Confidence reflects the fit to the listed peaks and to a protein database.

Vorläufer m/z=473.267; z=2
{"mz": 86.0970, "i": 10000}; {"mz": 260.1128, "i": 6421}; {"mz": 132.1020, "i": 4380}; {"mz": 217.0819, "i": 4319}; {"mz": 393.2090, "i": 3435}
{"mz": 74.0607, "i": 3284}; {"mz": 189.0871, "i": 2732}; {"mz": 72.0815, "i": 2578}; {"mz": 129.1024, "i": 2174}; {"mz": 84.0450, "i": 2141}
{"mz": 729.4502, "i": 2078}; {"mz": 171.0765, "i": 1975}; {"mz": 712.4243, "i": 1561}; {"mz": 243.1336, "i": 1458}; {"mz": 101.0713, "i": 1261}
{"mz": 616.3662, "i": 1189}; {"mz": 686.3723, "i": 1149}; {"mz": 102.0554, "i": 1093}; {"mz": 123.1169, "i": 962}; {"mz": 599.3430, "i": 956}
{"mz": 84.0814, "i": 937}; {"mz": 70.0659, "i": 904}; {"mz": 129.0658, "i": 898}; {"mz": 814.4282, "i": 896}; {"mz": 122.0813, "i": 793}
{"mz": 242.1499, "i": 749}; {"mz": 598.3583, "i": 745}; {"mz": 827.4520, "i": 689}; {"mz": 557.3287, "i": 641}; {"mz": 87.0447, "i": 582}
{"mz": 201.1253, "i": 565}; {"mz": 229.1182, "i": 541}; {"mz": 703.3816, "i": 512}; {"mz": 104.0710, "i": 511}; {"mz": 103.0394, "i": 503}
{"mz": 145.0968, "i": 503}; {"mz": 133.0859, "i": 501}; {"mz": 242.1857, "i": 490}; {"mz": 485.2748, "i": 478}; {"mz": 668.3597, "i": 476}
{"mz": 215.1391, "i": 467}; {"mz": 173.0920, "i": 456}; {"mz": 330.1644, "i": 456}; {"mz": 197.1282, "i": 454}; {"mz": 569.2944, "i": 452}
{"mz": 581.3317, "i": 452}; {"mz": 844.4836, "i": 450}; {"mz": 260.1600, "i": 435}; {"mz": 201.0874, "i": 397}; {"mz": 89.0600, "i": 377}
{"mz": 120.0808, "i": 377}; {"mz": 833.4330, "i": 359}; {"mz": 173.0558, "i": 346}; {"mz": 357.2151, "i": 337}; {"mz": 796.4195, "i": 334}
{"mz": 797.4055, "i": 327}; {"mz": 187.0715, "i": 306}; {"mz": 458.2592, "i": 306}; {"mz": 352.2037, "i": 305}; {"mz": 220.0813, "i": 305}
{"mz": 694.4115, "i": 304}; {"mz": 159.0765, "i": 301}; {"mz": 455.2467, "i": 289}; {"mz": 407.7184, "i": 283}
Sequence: TDIKVEQL
Est. probability: 0.99
Modifications: none
Chemical formula: C41H72N10O15
Explained intensity: 65%
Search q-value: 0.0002
Protein: Rho GTPase-activating protein 5 (ARHGAP5, Q13017)
Residues: 564-571
Species: Homo sapiens
Marked peaks: 72.0815 is imm(V) | 74.0607 is a(1) | 84.0450 is imm(E-18) | 84.0814 is imm(K-17) | 86.0970 is imm(L/I) | 101.0713 is imm(Q) | 102.0554 is imm(E) | 132.1020 is y(1) | 189.0871 is a(2) | 201.1253 is int(DI-28) | 217.0819 is b(2) | 229.1182 is int(DI) | 242.1499 is y(2)-18 | 242.1857 is int(IK) | 243.1336 is y(2)-17 | 260.1600 is y(2) | 330.1644 is b(3) | 357.2151 is int(DIK) | 407.7184 is b(7)^2 | 458.2592 is b(4) | 485.2748 is int(KVEQ) | 557.3287 is b(5) | 598.3583 is y(5)-18 | 599.3430 is y(5)-17 | 616.3662 is y(5) | 668.3597 is b(6)-18 | 686.3723 is b(6) | 712.4243 is y(6)-17 | 729.4502 is y(6) | 796.4195 is b(7)-18 | 797.4055 is b(7)-17 | 814.4282 is b(7) | 827.4520 is y(7)-17 | 844.4836 is y(7)

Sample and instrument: Biological source: Homo sapiens. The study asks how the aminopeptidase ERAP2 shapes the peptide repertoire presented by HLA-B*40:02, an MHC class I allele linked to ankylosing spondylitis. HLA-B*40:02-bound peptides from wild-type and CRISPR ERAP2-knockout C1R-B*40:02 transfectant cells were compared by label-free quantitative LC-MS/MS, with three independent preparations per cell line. HLA class I peptides immunopurified from 1x10^9 cells with W6/32 antibody, eluted with 1% TFA, 5 kDa filtered; Reprosil C18-Aqua capillary column, 180 min 7-40% acetonitrile gradient, Q Exactive Plus data-dependent MS/MS. Recorded for this sample: strain: HMy2.C1R transfected with HLA-B*40:02; material: B lymphoblastoid cells; extract: HLA class I-bound peptides (W6/32 immunoaffinity, acid elution). Keep in mind that nobody digested this sample with a protease before measuring it. Fragmentation was carried out by HCD.